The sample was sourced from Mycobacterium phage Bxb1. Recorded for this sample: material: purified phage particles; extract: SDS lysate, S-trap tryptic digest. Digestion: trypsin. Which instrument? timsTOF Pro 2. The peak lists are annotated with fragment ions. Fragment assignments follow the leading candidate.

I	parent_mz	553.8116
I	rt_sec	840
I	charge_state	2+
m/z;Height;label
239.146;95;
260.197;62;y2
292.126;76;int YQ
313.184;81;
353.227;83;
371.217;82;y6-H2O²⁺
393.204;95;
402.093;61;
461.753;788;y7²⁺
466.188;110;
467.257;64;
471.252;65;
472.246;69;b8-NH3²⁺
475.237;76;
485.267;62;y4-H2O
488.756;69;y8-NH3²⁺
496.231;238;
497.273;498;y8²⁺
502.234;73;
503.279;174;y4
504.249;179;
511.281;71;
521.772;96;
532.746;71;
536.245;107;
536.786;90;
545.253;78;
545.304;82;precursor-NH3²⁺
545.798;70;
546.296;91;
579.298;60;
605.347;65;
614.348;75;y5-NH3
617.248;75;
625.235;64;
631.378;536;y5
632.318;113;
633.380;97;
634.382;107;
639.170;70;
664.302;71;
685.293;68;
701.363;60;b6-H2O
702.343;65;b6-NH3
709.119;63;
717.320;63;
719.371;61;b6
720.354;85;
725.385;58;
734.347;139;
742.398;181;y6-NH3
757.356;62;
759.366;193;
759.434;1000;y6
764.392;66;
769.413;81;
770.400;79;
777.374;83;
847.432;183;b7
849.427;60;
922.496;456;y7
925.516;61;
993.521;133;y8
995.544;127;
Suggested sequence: LAYQKDQLK (very high)
Modifications: none
Monoisotopic mass: 1105.6132 Da
Matched intensity: 55%
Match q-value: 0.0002